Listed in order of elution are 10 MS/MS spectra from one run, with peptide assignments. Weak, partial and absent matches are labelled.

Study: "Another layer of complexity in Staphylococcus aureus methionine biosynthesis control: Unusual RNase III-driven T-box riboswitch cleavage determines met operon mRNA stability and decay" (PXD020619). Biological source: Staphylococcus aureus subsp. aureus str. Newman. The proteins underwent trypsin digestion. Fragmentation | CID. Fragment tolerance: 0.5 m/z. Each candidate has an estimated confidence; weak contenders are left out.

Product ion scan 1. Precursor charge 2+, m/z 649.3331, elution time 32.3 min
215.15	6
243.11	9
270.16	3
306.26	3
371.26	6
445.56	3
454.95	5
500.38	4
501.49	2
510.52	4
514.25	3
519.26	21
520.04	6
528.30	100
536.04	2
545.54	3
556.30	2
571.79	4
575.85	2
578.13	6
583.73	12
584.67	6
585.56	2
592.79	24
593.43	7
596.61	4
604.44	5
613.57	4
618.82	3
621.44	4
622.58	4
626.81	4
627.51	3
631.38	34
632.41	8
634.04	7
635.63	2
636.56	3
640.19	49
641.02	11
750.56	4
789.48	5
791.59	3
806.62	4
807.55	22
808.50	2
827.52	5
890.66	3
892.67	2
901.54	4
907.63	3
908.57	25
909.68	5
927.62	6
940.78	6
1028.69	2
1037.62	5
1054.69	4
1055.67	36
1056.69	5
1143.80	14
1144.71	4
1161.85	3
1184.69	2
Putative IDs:
1. IEFTGNK[Label:13C(6)15N(2)]ETDK[Label:13C(6)15N(2)] (secure, 99%)
Ions assigned:
- y9++, 528.30
- p-H2O++, 640.19
- y9+, 1055.67
- y8+, 908.57
- y10++, 592.79
- y7+, 807.55
- y9-H2O++, 519.26
- b10+, 1143.80
- b2+, 243.11
- y3+, 371.26
- b8+, 927.62
- y7-H2O+, 789.48
- y9-H2O+, 1037.62
- y9+ isotope, 1056.69
- y6+, 750.56
- b10+ isotope, 1144.71
- y4+, 500.38
- y8-H2O+, 890.66
- y2+, 270.16
- y5+, 636.56
- y7+ isotope, 808.50
- y10+, 1184.69
- b9+, 1028.69

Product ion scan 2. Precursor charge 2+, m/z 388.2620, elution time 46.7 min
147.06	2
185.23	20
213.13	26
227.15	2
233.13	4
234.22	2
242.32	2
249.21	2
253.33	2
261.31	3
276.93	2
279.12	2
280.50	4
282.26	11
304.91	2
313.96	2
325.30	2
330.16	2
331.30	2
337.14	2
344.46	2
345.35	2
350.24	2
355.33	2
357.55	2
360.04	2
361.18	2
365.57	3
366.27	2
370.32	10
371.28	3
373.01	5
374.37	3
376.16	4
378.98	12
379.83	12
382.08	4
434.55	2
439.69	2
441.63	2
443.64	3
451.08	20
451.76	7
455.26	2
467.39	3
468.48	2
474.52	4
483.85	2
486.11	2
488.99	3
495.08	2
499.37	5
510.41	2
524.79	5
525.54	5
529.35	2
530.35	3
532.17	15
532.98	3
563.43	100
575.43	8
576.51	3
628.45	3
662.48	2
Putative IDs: no confident match

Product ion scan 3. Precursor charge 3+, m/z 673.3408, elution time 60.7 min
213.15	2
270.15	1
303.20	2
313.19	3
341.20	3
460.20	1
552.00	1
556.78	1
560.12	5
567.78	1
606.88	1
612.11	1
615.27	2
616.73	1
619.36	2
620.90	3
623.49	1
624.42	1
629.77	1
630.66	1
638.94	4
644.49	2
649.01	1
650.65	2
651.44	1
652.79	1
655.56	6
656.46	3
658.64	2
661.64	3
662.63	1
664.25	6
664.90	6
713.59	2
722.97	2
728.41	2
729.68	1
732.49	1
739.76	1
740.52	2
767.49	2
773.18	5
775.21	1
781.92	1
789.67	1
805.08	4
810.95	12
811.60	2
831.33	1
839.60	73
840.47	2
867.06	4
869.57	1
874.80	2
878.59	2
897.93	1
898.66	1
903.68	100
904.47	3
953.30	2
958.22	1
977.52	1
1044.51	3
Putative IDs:
1. LVGAPPGYVGHDDGGQLTEK[Label:13C(6)15N(2)] (probable, 90%)
Ions assigned:
- y18++, 903.68
- y16++, 839.60
- y16+++, 560.12
- a4+, 313.19
- b4+, 341.20

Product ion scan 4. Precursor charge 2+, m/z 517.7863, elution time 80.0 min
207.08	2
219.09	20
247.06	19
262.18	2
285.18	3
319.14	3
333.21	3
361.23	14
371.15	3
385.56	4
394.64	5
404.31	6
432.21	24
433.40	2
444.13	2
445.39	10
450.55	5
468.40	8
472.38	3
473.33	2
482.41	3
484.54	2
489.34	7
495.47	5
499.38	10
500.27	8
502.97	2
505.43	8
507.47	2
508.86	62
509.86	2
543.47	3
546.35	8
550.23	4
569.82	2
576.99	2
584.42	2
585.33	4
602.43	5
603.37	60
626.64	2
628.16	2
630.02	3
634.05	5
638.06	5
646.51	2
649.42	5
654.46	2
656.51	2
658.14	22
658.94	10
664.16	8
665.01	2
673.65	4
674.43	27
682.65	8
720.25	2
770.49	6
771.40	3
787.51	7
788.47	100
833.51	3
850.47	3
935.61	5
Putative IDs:
1. VFNAGTFLR[Label:13C(6)15N(4)] (secure, 99%)
Ions assigned:
- y7+, 788.47
- p-H2O++, 508.86
- y5+, 603.37
- y6+, 674.43
- b4+, 432.21
- a2+, 219.09
- b2+, 247.06
- b3+, 361.23
- y3+, 445.39
- y8++, 468.40
- y4+, 546.35
- b5+, 489.34
- a4+, 404.31
- y7-H2O+, 770.49
- y8+, 935.61
- y5-H2O+, 585.33
- b8-NH3+, 833.51
- b8+, 850.47
- a3+, 333.21
- y6-H2O+, 656.51
- b4+ isotope, 433.40

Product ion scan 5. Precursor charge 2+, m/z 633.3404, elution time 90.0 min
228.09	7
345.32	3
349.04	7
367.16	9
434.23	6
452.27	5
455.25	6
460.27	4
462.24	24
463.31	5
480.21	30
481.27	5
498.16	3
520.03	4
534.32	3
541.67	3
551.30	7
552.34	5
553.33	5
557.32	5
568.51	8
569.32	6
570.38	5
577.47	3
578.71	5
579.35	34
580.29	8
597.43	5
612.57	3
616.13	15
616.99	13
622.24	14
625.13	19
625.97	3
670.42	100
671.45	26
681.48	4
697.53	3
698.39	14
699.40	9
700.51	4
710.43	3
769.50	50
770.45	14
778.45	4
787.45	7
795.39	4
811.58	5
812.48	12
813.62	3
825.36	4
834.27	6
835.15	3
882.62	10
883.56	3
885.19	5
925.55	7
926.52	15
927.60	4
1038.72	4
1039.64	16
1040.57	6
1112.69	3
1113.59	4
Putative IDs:
1. LNINLENWNK[Label:13C(6)15N(2)] (favoured, 75%)
Ions assigned:
- y5+, 698.39
- b5+, 568.51
- y7+, 925.55
- b2+, 228.09
- y8+, 1038.72
- b6+, 697.53

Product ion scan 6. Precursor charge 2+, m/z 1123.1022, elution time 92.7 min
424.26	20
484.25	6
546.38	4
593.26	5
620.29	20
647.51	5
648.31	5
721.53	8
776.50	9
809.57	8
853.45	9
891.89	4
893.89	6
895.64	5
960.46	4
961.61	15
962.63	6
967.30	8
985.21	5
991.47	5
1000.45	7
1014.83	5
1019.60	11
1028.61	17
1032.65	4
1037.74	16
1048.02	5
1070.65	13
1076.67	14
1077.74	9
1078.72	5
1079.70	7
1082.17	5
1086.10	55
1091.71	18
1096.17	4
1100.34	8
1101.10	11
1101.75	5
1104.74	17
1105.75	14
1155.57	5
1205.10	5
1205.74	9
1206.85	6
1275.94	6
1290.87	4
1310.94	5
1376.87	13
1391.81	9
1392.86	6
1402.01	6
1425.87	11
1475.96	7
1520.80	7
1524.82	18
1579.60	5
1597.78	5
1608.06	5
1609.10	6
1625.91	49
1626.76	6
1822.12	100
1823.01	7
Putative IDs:
1. ALQSAGLEVTAIRDVTPVPHNG (secure, 99%)
Ions assigned:
- b18+, 1822.12
- b16+, 1625.91
- y4+, 424.26
- y6+, 620.29
- y10+, 1091.71
- b15+, 1524.82
- b20++, 1028.61
- y13+, 1376.87
- b14+, 1425.87
- y7+, 721.53
- y19++, 967.30
- b18+ isotope, 1823.01
- y14+, 1475.96
- y12+, 1275.94
- b16-NH3+, 1609.10
- b16+ isotope, 1626.76
- b16-H2O+, 1608.06
- b13+, 1310.94

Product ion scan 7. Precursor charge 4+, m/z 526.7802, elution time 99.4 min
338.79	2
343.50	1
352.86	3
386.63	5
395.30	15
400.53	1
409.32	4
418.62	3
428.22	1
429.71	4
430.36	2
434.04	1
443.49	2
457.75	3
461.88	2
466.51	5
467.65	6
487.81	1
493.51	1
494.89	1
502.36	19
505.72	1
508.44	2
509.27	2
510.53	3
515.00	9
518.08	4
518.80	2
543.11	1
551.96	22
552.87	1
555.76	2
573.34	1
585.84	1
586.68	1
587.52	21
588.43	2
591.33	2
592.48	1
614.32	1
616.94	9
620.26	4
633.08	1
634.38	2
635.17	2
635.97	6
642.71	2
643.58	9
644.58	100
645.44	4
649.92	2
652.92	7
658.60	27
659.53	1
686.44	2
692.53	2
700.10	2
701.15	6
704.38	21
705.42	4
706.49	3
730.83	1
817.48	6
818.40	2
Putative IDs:
1. MN[Deamidated]KTDLINAVAEQADLTKK (probable, 90%)
Ions assigned:
- y12++, 644.58
- y18+++, 658.60
- y10++, 551.96
- b6+, 704.38
- y11++, 587.52
- y13++, 701.15
- b7+, 817.48
- b6+ isotope, 705.42
- b7++, 409.32
- b6++, 352.86
- b7+ isotope, 818.40

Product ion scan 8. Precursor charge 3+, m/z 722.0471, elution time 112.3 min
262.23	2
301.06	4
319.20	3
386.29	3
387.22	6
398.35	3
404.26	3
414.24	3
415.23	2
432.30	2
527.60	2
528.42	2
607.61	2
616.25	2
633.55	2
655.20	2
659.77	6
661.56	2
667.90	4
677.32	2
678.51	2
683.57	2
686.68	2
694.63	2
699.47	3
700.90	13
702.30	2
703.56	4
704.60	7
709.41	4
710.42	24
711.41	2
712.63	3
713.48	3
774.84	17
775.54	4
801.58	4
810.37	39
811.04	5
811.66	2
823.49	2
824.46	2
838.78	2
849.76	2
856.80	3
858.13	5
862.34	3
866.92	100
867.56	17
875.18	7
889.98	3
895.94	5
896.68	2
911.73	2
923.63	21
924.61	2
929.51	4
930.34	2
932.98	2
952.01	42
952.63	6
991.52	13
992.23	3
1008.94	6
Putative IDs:
1. FNGILATEGAEVLEAK[Label:13C(6)15N(2)]DWGK[Label:13C(6)15N(2)] (probable, 90%)
Ions assigned:
- y16++, 866.92
- y18++, 952.01
- y15++, 810.37
- y17++, 923.63
- y14++, 774.84
- b3+, 319.20
- y3+, 398.35
- b4-H2O+, 414.24
- b7-H2O+, 699.47
- b2+, 262.23
- b4+, 432.30

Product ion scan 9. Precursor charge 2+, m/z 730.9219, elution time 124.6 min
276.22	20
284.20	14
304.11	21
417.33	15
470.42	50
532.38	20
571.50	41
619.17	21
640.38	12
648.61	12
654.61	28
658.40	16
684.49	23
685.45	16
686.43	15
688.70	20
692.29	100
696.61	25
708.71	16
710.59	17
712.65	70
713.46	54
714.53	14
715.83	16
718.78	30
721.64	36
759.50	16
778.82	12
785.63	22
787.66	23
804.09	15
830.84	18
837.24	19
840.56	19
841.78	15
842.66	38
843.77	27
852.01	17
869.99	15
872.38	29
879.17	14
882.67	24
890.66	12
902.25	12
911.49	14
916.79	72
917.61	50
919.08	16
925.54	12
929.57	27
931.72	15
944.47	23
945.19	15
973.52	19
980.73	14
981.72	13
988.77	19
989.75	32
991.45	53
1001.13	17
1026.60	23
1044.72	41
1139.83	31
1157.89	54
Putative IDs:
1. [Carbamidomethyl]-VFLDSGTLTPLLK (favoured, 65%)
Ions assigned:
- y11+, 1157.89
- b9+, 991.45
- y4+, 470.42
- y5+, 571.50
- y10+, 1044.72
- y8+, 842.66
- y9+, 929.57
- y6+, 684.49
- y7+, 785.63
- b2+, 304.11
- b4+, 532.38
- a2+, 276.22
- b9-H2O+, 973.52
- b7-H2O+, 759.50
- b6-H2O+, 658.40
- b3+, 417.33
- b8+, 890.66

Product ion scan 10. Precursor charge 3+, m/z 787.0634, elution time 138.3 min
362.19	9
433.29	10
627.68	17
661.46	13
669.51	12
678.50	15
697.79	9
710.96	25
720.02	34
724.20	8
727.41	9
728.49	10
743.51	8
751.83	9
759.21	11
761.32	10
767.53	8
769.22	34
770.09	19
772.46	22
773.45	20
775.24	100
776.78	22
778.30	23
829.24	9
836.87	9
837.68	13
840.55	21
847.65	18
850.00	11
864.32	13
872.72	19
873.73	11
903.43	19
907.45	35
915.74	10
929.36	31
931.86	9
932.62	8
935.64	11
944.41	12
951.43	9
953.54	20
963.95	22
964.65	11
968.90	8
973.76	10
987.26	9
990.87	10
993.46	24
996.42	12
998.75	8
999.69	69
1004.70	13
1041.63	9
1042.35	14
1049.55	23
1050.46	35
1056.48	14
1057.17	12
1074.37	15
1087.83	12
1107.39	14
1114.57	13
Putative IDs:
1. [Carbamidomethyl]-HTVFGQIIDGETTLEDIANTK (favoured, 70%)
Ions assigned:
- b18++, 999.69
- b16++, 907.45
- b9-H2O+, 1050.46
- b13-H2O++, 720.02
- b17++, 963.95
- b7+, 840.55
- b8+, 953.54
- y8+, 903.43
- b12++, 678.50
- b19++, 1056.48
- y6+, 661.46
- y9+, 1004.70
- b15++, 850.00
- y4+, 433.29
- b6+, 727.41
- y3+, 362.19